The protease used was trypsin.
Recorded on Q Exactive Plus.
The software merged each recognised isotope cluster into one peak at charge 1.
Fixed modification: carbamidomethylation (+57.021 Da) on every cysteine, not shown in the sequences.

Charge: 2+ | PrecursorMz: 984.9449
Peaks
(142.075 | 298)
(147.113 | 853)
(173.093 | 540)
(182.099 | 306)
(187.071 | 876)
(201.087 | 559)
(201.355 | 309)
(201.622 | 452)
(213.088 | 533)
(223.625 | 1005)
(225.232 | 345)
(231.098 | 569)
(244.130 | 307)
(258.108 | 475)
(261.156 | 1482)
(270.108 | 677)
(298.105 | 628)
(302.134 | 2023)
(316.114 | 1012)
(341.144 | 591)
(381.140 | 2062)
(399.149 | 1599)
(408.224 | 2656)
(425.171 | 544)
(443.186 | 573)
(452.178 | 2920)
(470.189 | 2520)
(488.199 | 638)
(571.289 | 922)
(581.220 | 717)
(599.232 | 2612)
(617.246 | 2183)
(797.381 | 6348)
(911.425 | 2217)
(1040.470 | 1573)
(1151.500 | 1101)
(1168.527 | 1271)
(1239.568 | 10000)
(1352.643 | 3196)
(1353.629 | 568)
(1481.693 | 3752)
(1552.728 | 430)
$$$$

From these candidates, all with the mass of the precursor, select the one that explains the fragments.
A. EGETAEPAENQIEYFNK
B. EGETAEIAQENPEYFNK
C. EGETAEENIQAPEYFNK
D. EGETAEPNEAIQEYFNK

EGETAEIAQENPEYFNK, listed as B. The b and y ion matches total 11 for A, 16 for B, 12 for C and 11 for D.

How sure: firm
Peak labels: 147.11 [y1+], 173.09 [int. TA], 187.07 [b2+], 201.09 [int. AE], 213.09 [int. ET-H2O], 231.10 [int. ET], 244.13 [y2-NH3+], 258.11 [int. QE], 261.16 [y2+], 298.11 [b3-H2O+], 302.13 [int. ETA], 316.11 [b3+], 341.14 [int. ENP], 399.15 [b4-H2O+], 408.22 [y3+], 443.19 [int. AQEN], 470.19 [b5-H2O+], 488.20 [b5+], 571.29 [y4+], 599.23 [b6-H2O+], 617.25 [b6+], 797.38 [y6+], 911.43 [y7+], 1040.47 [y8+], 1151.50 [y9-NH3+], 1168.53 [y9+], 1239.57 [y10+], 1352.64 [y11+], 1481.69 [y12+], 1552.73 [y13+]